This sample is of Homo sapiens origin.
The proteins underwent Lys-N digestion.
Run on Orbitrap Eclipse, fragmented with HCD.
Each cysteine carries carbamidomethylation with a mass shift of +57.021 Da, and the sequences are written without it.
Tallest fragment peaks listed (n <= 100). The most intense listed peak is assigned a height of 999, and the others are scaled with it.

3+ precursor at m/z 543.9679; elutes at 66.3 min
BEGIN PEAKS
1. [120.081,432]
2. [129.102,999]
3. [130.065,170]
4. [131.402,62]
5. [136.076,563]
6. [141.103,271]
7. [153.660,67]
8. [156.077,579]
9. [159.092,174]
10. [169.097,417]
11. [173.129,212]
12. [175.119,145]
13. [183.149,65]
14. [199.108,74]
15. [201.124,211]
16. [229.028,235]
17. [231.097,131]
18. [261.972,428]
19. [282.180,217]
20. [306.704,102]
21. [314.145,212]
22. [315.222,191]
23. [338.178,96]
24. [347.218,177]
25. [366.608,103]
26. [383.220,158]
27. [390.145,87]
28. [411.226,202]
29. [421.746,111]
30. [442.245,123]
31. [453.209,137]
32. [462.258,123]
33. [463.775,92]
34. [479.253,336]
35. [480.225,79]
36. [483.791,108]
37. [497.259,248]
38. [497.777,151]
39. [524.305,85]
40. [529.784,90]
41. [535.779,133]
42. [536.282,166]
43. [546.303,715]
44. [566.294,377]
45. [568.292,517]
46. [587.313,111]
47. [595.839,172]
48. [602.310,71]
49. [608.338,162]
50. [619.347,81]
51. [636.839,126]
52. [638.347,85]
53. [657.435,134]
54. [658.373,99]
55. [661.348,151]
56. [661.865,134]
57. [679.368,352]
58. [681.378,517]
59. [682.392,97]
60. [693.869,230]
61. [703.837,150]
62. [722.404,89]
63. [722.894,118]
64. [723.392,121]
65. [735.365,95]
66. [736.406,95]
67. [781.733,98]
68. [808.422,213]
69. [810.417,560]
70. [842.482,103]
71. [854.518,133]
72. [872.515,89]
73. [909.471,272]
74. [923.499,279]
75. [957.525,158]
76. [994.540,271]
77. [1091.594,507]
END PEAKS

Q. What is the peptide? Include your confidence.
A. {"KKTSYLTELIDRY": "very high, 99%"}

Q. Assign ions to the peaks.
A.
mz,ion
338.178,y2 +RY
453.209,y3 +D
566.294,y4 +I
679.368,y5 +L
808.422,y6 +E
909.471,y7 +T
636.839,y10(2+) +SYL
129.102,b2(2+) +KK
608.338,b5 +TSY
638.347,b11-17(2+)
136.076,Imm-Y
Probable second peptide in the scan: KKISSIQSIVPALEIANAHR, charge 4, m/z 544.57; its peaks: y1 175.119, y4 497.259, y5 568.292, y6 681.378, y7 810.417, b8 872.515, y8 923.499, y9 994.540, y10 1091.594